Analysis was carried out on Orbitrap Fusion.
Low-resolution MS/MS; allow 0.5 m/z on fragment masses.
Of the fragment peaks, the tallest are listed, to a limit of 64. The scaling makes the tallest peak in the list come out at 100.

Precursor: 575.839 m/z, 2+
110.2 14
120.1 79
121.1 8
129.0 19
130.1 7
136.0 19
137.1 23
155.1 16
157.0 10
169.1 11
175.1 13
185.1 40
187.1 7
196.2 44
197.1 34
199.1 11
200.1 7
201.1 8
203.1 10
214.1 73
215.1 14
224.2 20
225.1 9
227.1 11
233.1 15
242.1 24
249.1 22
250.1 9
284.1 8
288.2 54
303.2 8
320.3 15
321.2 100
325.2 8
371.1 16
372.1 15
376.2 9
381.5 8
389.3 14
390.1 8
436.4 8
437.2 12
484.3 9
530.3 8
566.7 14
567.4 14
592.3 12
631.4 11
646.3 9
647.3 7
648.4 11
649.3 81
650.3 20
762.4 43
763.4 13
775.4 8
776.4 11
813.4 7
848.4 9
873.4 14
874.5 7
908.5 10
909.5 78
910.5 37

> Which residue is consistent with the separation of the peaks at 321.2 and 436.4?
For a gap of 115.2, the match is aspartate (D), with residue mass 115.0.

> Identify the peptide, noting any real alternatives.
QIFLGGVDK(+8)R(+10), secure, 99%

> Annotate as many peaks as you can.
321.2 is y2; 649.3 is y6; 120.1 is F immonium; 909.5 is y8; 214.1 is a2; 762.4 is y7; 185.1 is y1; 910.5 is y8 13C; 242.1 is b2; 650.3 is y6 13C; 224.2 is b2-H2O; 371.1 is b3-H2O; 389.3 is b3; 566.7 is parent-H2O++; 763.4 is y7 13C; 592.3 is y5; 631.4 is y6-H2O; 484.3 is b4-H2O; 325.2 is y6++; 436.4 is y3; 303.2 is y2-H2O; 813.4 is b8-NH3

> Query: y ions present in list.
y1, y2, y3, y5, y6, y7 and y8.

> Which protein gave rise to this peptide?
ADP/ATP translocase 2 (SLC25A5, P05141), residues 97 to 106.

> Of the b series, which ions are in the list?
b2 and b3.